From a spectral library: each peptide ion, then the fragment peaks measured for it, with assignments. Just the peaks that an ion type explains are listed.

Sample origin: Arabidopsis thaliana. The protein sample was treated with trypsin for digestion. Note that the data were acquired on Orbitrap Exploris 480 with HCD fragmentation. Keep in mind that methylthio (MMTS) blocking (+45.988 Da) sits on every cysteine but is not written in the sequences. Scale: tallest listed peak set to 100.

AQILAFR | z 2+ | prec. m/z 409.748
120.081 17 imm. F
158.093 4 y1-NH3
172.109 5 a2
175.119 23 y1
183.077 33 b2-NH3
199.181 4 internal-IL-CO
200.104 73 b2
227.176 6 internal-IL
253.659 3 y4(2+)
298.213 4 internal-ILA
305.162 14 y2-NH3
313.188 6 b3
322.189 8 y2
376.199 7 y3-NH3
393.225 32 y3
489.285 6 y4-NH3
506.310 66 y4
619.394 100 y5
730.426 24 y6-NH3
Reliability: 99%